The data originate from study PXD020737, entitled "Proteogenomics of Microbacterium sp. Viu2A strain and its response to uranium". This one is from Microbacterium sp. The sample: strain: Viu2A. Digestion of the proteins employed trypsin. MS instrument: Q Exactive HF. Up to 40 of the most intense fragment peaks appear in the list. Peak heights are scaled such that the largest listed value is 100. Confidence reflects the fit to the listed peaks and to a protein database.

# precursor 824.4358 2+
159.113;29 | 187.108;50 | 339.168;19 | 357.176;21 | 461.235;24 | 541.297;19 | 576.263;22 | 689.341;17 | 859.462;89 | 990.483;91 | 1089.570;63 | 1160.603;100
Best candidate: SVTSLAVMGLLDENAK [confident, 99%]
PTMs: none
Monoisotopic mass: 1646.8549 Da
Neutral mass: 1646.857 Da
Order not fixed by the main ion series: S1-V2, T3-L5, G9-L10, E13-K16
Labelled peaks:
1160.603: y11
990.483: y9
859.462: y8
1089.570: y10
187.108: b2
159.113: a2
461.235: y4
576.263: y5
357.176: b4-H2O
541.297: b6-H2O
689.341: y6